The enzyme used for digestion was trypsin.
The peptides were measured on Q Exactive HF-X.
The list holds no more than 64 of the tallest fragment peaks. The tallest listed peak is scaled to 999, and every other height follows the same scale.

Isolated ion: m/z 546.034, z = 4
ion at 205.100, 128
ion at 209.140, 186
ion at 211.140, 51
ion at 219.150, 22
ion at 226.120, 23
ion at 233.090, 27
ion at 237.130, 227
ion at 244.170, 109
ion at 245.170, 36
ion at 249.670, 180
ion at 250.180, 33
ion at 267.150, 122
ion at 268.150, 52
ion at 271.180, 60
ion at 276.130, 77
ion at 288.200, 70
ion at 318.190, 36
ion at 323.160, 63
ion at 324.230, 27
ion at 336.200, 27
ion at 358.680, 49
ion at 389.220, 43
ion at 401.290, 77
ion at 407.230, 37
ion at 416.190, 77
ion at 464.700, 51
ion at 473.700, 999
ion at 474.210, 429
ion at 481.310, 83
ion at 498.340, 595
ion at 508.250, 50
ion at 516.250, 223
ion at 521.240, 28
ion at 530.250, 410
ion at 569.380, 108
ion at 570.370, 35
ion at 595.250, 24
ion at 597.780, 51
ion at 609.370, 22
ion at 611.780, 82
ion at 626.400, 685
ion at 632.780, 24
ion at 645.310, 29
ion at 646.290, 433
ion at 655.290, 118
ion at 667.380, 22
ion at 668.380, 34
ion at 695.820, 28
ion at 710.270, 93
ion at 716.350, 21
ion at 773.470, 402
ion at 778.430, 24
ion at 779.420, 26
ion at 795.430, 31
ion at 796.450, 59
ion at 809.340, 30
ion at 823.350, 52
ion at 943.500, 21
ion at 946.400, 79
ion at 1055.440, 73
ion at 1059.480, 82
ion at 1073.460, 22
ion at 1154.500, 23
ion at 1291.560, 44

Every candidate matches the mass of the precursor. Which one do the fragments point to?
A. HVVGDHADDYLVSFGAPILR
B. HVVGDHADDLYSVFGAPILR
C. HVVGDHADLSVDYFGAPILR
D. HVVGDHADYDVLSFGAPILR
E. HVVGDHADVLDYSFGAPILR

Candidate B.

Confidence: almost certain, 99%
Marked peaks:
288.200,y2
401.290,y3
498.340,y4
249.670,y4^2
569.380,y5
626.400,y6
773.470,y7
237.130,b2
336.200,b3
508.250,b5
645.310,b6
323.160,b6^2
716.350,b7
358.680,b7^2
416.190,b8^2
946.400,b9
473.700,b9^2
1059.480,b10
530.250,b10^2
611.780,b11^2
655.290,b12^2
271.180,y2-NH3
481.310,y4-NH3
609.370,y6-NH3
318.190,b3-H2O
464.700,b9-H2O^2
521.240,b10-H2O^2
1291.560,b12-H2O
646.290,b12-H2O^2
695.820,b13-H2O^2
209.140,a2
226.120,internal-GAP
324.230,internal-PIL